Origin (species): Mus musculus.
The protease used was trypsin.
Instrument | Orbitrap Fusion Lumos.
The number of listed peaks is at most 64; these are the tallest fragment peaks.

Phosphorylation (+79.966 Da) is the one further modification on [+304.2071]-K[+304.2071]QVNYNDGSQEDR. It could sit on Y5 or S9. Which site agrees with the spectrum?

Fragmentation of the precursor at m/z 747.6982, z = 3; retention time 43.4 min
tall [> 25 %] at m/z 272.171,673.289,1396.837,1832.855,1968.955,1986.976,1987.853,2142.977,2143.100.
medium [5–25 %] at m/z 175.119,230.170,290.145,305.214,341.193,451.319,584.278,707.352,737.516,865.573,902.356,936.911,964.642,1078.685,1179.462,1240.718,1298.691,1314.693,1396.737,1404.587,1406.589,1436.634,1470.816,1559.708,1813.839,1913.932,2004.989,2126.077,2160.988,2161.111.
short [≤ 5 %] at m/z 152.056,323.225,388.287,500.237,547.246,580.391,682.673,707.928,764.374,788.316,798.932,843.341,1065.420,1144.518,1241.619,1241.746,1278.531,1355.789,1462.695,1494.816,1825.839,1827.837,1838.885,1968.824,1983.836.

Site assignment: S9 ([+304.2071]-K[+304.2071]QVNYNDGS[+79.9663]QEDR). A modification at S9 accounts for b_5 at 1241.746, b_6 at 1355.789 and b_7 at 1470.816, whereas one at Y5 does not.

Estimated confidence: 99%
Matched peaks: 175.119 = y_1, 290.145 = y_2, 547.246 = y_4, 737.516 = b_1, 865.573 = b_2, 964.642 = b_3, 1078.685 = b_4, 1241.746 = b_5, 1355.789 = b_6, 1470.816 = b_7, 673.289 = y_6-H3PO4, 788.316 = y_7-H3PO4, 902.356 = y_8-H3PO4, 1065.420 = y_9-H3PO4, 1179.462 = y_10-H3PO4, 1278.531 = y_11-H3PO4, 1406.589 = y_12-H3PO4, 798.932 = b_9-H3PO4 2+, 305.214 = intact tag